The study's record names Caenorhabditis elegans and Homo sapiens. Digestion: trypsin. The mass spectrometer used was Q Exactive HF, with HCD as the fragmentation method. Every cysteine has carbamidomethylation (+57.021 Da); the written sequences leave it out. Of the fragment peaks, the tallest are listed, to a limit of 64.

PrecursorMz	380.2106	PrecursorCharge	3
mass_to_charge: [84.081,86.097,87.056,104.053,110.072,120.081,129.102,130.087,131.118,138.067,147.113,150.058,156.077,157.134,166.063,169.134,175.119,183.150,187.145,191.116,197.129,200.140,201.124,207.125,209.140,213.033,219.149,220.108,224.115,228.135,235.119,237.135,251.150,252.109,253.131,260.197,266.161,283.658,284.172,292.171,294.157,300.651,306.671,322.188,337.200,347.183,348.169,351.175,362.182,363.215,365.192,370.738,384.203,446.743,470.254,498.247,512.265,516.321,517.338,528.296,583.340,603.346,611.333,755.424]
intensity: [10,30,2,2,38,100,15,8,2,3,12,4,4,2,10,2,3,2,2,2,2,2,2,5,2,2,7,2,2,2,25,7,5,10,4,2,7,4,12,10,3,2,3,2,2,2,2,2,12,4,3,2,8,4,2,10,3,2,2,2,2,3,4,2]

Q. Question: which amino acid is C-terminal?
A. K = lysine.

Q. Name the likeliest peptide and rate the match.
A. FVHNIFPHK, probability 0.99

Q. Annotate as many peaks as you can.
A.
* 147.113 = y1
* 284.172 = y2
* 191.116 = y3^2
* 528.296 = y4
* 755.424 = y6
* 446.743 = y7^2
* 384.203 = b3
* 498.247 = b4
* 611.333 = b5
* 129.102 = y1-H2O
* 130.087 = y1-NH3
* 266.161 = y2-H2O
* 363.215 = y3-H2O
* 219.149 = a2
* 470.254 = a4
* 583.340 = a5
* 200.140 = NI-CO internal
* 207.125 = PH-CO internal
* 209.140 = VH-CO internal
* 224.115 = HN-CO internal
* 228.135 = NI internal
* 235.119 = PH internal
* 237.135 = VH internal
* 252.109 = HN internal
* 351.175 = VHN internal
* 365.192 = HNI internal
* 512.265 = HNIF internal
* 84.081 = immonium K-NH3
* 86.097 = immonium L/I
* 87.056 = immonium N
* 110.072 = immonium H
* 120.081 = immonium F

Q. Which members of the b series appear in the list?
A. b3, b4 and b5.

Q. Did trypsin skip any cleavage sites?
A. It has none.